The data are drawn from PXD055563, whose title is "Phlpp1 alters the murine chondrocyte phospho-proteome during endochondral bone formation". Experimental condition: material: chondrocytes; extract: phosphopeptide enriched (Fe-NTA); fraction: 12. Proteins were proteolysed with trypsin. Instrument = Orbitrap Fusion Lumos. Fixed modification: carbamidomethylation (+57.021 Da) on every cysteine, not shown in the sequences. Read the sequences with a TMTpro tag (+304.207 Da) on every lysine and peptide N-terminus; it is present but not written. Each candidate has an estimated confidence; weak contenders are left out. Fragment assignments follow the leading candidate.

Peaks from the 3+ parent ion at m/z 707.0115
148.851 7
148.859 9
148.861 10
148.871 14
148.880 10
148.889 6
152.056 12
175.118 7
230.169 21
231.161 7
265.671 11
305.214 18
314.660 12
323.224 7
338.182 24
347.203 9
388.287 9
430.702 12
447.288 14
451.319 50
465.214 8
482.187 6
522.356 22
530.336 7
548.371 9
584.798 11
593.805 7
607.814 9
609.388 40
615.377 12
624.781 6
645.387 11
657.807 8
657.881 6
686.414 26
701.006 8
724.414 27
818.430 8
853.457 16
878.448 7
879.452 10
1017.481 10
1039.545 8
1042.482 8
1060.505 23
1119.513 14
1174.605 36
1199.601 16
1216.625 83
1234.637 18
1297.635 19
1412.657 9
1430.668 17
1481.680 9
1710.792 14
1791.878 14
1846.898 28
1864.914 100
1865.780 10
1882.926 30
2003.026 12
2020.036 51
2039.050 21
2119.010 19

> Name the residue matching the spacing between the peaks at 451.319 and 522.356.
The two peaks differ by 71.037; this matches alanine (A), residue mass 71.037.

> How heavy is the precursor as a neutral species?
The neutral mass is 2118.013 Da, from (m/z − 1.00728) × 3.

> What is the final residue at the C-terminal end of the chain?
That is lysine (K).

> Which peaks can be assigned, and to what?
{"451.32": "y(1)", "522.36": "y(2)", "609.39": "y(3)", "724.41": "y(4)", "853.46": "y(5)", "231.16": "b(1)^2+", "314.66": "b(2)^2+", "530.34": "b(2)-H3PO4", "265.67": "b(2)-H3PO4^2+", "347.20": "b(3)-H3PO4^2+", "430.70": "b(4)-H2O^2+", "1039.55": "b(7)-H3PO4", "1119.51": "b(7)-H2O", "584.80": "b(8)-H3PO4^2+", "624.78": "b(8)-H2O^2+", "1297.64": "b(9)-H3PO4", "1412.66": "b(10)-H3PO4", "701.01": "precursor-H2O^3+", "2119.01": "precursor", "305.21": "whole tag"}

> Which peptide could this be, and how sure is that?
RS(ph)YSSATEEDSAK - 99%

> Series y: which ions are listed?
y1, y2, y3, y4 and y5.

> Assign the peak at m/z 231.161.
The ion b(1)^2+ accounts for m/z 231.161: the first residue (R), charge 2+.

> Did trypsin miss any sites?
Missed after R1; count 1.